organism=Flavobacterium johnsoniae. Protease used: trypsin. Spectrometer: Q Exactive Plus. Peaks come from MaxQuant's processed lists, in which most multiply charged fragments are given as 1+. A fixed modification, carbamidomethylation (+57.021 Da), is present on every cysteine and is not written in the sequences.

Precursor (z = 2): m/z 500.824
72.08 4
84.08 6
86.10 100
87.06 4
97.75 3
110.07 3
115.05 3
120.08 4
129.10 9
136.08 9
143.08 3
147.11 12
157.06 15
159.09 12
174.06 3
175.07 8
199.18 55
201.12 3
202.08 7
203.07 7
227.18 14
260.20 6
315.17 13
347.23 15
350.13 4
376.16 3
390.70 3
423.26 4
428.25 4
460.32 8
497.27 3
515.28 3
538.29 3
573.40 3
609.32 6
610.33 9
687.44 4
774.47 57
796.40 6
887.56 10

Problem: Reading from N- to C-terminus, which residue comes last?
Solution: K = lysine.

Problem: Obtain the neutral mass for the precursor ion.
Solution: It is 999.633 Da, since (m/z − 1.00728) × 2 gives that value.

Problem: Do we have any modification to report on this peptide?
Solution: None.

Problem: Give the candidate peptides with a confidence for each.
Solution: LLSNIISLK
How sure: secure
Also possible: none

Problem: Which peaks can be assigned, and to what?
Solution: immonium K-NH3 84.08, immonium L/I 86.10, immonium N 87.06, y1-H2O 129.10, y1 147.11, a2 199.18, int. LS 201.12, int. SN 202.08, b2 227.18, y2 260.20, int. LSN 315.17, y3 347.23, b4 428.25, y4 460.32, y5 573.40, y6 687.44, y7 774.47, y8 887.56

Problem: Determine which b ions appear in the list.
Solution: b2 and b4.

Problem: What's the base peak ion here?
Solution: The ion immonium L/I accounts for m/z 86.10: the immonium ion of leucine or isoleucine.

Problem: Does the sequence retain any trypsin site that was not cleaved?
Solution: No missed cleavages.